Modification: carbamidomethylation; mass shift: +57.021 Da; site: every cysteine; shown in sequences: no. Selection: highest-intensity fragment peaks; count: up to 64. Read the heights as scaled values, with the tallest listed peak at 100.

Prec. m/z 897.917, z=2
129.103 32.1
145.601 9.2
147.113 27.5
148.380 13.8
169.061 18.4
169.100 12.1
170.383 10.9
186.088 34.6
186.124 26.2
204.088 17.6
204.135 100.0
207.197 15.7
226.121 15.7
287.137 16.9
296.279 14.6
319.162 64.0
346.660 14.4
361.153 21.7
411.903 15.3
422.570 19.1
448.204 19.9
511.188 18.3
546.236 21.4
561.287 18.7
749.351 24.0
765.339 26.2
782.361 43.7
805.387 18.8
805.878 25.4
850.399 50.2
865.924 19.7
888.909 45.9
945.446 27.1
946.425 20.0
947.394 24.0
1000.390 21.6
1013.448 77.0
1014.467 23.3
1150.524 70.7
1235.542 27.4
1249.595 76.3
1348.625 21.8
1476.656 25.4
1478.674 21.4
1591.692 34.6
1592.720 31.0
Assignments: {"147.113": "y1", "204.135": "y2", "319.162": "y3", "448.204": "y4", "561.287": "y5", "749.351": "y7", "850.399": "y8", "1150.524": "y10", "1249.595": "y11", "186.088": "b2", "287.137": "b3", "546.236": "b5", "782.361": "b7", "1476.656": "b13", "1591.692": "b14", "129.103": "y1-H2O", "186.124": "y2-H2O", "1592.720": "y14-NH3", "169.061": "b2-NH3", "765.339": "b7-NH3", "888.909": "precursor-H2O++", "361.153": "int TCV"}
Interpretation: GQTCVVHYTGMLEDGK, probability 99%
PTMs: only the fixed ones; Order taken from the database: G1-Q2, C4-V5, G10-M11

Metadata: Sample source (organism): Mus musculus. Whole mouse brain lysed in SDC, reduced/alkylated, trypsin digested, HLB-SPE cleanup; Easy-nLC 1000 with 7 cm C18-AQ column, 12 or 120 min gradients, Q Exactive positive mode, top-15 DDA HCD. Experimental condition: material: brain tryptic digest; dose: 100 ng peptide injected. The peptides come from proteins digested with trypsin. Acquired on Q Exactive with HCD.